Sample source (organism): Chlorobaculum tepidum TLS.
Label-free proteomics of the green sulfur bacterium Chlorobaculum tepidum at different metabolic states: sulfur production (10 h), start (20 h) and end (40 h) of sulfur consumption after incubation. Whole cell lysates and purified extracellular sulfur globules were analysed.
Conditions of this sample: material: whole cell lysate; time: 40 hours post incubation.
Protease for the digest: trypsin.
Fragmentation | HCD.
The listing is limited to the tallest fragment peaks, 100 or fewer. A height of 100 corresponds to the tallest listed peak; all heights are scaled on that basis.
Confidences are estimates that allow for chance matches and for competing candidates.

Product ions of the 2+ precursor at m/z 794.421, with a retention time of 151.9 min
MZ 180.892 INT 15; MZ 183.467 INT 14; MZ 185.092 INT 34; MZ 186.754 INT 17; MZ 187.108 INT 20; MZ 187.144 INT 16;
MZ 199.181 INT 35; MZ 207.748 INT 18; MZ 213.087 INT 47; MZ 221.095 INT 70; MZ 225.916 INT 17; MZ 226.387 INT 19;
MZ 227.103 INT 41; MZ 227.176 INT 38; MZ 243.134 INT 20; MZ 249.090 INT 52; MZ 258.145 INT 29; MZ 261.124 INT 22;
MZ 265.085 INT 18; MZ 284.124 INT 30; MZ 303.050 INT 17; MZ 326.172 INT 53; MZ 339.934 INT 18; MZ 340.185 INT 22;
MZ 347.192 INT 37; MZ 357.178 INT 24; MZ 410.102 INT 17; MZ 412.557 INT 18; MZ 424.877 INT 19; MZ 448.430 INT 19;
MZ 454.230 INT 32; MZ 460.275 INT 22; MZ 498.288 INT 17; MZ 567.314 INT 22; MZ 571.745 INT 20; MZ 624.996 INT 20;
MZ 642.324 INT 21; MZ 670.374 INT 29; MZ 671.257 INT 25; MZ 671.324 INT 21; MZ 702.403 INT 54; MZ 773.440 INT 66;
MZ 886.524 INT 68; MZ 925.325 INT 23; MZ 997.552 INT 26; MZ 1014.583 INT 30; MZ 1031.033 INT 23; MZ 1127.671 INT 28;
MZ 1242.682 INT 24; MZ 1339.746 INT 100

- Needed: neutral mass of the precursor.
  1586.827 Da. Working: subtract the proton mass 1.00728 from the m/z, then multiply by 2.

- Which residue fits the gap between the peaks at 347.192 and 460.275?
  Spacing 113.083 -> leucine or isoleucine (L/I), residue mass 113.084.

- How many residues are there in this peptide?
  14 amino acid residues.

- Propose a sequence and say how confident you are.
  M[+15.9949]TPDLQLALELAEK [0.99]

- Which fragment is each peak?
  347.192 [y3], 460.275 [y4], 702.403 [y6], 773.440 [y7], 886.524 [y8], 1014.583 [y9], 1127.671 [y10], 1242.682 [y11], 1339.746 [y12], 670.374 [y12^2], 249.090 [b2], 258.145 [y2-H2O], 997.552 [y9-NH3], 185.092 [b2-CH4SO], 221.095 [a2], 213.087 [int(PD)], 243.134 [int(LE)], 326.172 [int(PDL)], 357.178 [int(DLQ)], 454.230 [int(PDLQ)], 567.314 [int(PDLQL)]

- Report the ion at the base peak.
  For m/z 1339.746, the assignment is y12: the last 12 residues (PDLQLALELAEK), charge 1+.

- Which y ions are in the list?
  y3, y4, y6, y7, y8, y9, y10, y11 and y12.